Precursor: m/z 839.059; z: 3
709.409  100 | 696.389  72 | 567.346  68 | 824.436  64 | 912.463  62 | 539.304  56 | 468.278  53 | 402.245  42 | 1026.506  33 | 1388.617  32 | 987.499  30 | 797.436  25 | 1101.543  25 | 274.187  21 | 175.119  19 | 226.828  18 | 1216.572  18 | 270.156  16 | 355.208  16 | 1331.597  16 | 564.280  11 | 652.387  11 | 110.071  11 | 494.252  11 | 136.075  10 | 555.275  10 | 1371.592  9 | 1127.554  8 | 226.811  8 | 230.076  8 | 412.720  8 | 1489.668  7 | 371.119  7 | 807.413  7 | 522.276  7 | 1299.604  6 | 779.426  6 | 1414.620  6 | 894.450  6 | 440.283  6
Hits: {"[TMTpro]-YVETDNTGDDNYDGLHQVR": "secure, 99%"}
PTMs: a TMTpro tag on the N-terminus; Elemental formula: C100[13C]7H160N28[15N]2O40; Intensity explained: 94%; Bond coverage: 18 of 18; Precursor neutral mass: 2514.155 Da
Peak identities:
immonium H 110.071
immonium Y 136.075
y1 175.119
internal DN 230.076
y4²⁺ 270.156
y2 274.187
y6²⁺ 355.208
y3 402.245
y7²⁺ 412.720
a1 440.283
b1 468.278
y8²⁺ 494.252
y4-NH3 522.276
y4 539.304
b2 567.346
y5 652.387
b3 696.389
y6 709.409
b4-H2O 779.426
b4 797.436
y7-NH3 807.413
y7 824.436
b5-H2O 894.450
b5 912.463
y8 987.499
b6 1026.506
y9 1101.543
b7 1127.554
y10 1216.572
b9 1299.604
y11 1331.597
y12-NH3 1371.592
y12 1388.617
b10 1414.620
y13 1489.668

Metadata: The peptides result from digestion with trypsin. Mass spectrometer: Orbitrap Fusion Lumos.